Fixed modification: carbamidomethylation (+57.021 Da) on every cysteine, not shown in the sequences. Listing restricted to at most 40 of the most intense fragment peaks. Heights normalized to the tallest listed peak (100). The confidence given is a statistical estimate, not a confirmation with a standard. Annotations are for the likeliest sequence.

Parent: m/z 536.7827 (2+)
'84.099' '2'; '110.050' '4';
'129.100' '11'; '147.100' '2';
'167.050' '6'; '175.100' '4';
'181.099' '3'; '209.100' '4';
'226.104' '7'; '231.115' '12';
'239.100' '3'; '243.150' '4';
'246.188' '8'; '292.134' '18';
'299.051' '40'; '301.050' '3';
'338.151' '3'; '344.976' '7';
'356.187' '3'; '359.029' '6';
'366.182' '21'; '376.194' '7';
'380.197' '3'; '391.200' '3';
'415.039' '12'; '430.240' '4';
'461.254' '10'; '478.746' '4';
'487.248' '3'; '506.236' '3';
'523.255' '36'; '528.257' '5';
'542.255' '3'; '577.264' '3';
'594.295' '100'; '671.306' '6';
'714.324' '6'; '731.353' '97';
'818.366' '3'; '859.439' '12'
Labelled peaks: 209.10: int HA, 366.18: y7^2+, 376.19: y4, 461.25: b4-18, 478.75: y9-17^2+, 487.25: y9^2+, 506.24: y5-17, 523.26: y5, 577.26: y6-17, 594.30: y6, 714.32: y7-17, 731.35: y7, 859.44: y8
Best hit: VNKHAFSGGR
Chance of being right: 99%
PTMs: none
Chemical formula: C46H73N17O13
Calculated monoisotopic mass: 1071.5574 Da
Backbone bonds with an ion: 6 of 9
From protein: Tryptophan--tRNA ligase, cytoplasmic (WARS1, P23381)
Location: 372-381
Organism: Homo sapiens
Neutral mass: 1071.551 Da
Residues whose order the peaks leave open: S7-R10

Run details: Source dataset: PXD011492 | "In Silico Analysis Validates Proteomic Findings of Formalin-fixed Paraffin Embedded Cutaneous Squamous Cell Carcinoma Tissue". Material from Homo sapiens was analysed. Sample details: material: skin tissue, formalin-fixed paraffin-embedded, laser-capture microdissected; clinical group: cutaneous squamous cell carcinoma tumor. Proteolysis was carried out with trypsin. The spectra were recorded on LTQ Orbitrap.